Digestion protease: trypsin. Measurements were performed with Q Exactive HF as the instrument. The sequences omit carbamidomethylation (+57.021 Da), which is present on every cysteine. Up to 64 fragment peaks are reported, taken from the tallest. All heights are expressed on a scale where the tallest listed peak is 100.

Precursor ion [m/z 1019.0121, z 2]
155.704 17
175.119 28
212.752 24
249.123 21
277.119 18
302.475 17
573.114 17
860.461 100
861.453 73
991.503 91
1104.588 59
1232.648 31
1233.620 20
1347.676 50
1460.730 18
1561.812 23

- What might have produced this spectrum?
  FEAGATLDQLMPEAFAAVR
Probability correct: 0.99
Other contenders: n/a

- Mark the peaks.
  175.119 = y(1), 249.123 = a(2), 277.119 = b(2), 860.461 = y(8), 991.503 = y(9), 1104.588 = y(10), 1232.648 = y(11), 1347.676 = y(12), 1561.812 = y(14)

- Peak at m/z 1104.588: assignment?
  The m/z 1104.588 peak is y(10), meaning the last 10 residues (LMPEAFAAVR), charge 1+.